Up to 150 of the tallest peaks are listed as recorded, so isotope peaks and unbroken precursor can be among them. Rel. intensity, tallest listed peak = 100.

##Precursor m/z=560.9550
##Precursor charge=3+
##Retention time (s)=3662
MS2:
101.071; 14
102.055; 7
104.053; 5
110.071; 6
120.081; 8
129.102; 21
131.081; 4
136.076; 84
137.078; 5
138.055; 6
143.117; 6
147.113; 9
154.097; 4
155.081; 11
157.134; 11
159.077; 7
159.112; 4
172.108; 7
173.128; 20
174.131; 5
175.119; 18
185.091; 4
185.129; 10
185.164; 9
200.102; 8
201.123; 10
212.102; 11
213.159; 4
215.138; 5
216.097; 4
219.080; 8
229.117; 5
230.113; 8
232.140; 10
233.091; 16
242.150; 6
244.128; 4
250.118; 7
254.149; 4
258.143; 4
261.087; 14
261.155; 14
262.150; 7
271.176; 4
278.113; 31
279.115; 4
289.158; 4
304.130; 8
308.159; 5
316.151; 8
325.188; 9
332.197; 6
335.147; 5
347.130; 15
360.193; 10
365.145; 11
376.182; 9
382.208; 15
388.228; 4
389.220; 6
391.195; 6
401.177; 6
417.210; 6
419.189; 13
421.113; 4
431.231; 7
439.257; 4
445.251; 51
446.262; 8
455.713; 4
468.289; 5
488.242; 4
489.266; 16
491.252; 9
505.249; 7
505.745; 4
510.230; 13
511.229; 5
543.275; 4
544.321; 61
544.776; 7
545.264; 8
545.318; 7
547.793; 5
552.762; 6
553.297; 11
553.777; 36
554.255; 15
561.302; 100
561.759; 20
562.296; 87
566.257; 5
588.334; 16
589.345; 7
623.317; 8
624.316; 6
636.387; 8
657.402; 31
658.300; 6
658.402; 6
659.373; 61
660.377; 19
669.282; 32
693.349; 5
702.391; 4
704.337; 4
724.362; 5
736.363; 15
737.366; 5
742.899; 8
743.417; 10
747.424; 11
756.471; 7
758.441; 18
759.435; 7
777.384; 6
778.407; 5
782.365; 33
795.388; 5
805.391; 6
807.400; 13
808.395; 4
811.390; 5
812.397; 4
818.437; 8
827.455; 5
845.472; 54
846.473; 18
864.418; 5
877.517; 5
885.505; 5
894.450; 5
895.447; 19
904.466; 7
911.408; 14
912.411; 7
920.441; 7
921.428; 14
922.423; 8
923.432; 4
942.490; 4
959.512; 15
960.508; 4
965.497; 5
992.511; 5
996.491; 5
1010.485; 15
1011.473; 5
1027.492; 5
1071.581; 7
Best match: LAGLKDSGQSTLYDGR
Match confidence: probable, 90%
Chemical formula: C71H117N21O26 | Backbone bonds with an ion: 8 of 15 | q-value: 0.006 | Neutral mass: 1679.843 Da | Residues whose order the peaks leave open: L1-A2, L4-Q9, Y13-D14
Identified fragments: 101.071 -> imm(Q), 136.076 -> imm(Y), 137.078 -> imm(Y) iso1, 157.134 -> a2, 175.119 -> y1, 185.129 -> b2, 232.140 -> y2, 242.150 -> b3, 510.230 -> y4, 511.229 -> y4 iso1, 623.317 -> y5, 624.316 -> y5 iso1, 724.362 -> y6, 811.390 -> y7, 812.397 -> y7 iso1
Probably mixed in: YNSVAVLDGGK, charge 2, m/z 561.80; its peaks: 147.113 -> y1, 261.155 -> y3, 278.113 -> b2, 365.145 -> b3, 376.182 -> y4, 489.266 -> y5, 588.334 -> y6, 659.373 -> y7, 758.441 -> y8, 845.472 -> y9, 959.512 -> y10

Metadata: Protein digestion was performed with trypsin. Acquisition: HCD on Orbitrap Exploris 480.